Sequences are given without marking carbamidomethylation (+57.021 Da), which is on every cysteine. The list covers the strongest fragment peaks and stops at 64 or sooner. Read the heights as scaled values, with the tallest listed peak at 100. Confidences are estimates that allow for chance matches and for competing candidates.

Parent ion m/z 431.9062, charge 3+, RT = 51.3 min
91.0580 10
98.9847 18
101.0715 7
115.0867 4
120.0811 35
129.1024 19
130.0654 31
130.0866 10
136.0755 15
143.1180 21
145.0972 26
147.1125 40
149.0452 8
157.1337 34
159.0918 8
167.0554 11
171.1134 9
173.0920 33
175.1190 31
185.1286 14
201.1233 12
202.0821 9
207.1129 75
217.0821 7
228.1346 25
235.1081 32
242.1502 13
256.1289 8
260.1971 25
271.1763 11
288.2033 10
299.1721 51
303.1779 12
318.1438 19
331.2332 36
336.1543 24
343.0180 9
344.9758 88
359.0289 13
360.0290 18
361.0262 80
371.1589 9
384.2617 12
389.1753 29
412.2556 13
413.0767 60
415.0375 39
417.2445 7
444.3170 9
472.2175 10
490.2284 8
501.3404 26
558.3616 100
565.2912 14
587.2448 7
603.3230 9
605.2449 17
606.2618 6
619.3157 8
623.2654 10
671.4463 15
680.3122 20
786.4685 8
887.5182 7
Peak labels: 147.1125 (y1 +K), 260.1971 (y2 +I), 331.2332 (y3 +A), 444.3170 (y4 +I), 501.3404 (y5 +G), 558.3616 (y6 +G), 671.4463 (y7 +L), 786.4685 (y8 +D), 887.5182 (y9 +T), 235.1081 (b2 +SF), 336.1543 (b3 +T), 623.2654 (b6 +ATD), 129.1024 (y1-H2O), 130.0866 (y1-NH3), 318.1438 (b3-H2O), 389.1753 (b4-H2O), 490.2284 (b5-H2O), 207.1129 (a2), 228.1346 (LGG internal), 242.1502 (GIA internal), 299.1721 (GGIA internal), 120.0811 (imm(F))
Top hit: SFTATDLGGIAIK (secure)
Mods: none
Mass error: -0.7 ppm
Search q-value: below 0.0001
From protein: Probable acetyl-CoA acetyltransferase (atoB, Q0RDD4)
Protein positions: 23-35
Organism: Frankia alni
Observed mass: 1292.697 Da
Order not shown by the fragments: S1-F2

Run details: The sample analysed here came from Frankia alni ACN14a. Sample conditions: strain: ACN14a. Digestion of the proteins employed trypsin. Instrument used: Q Exactive.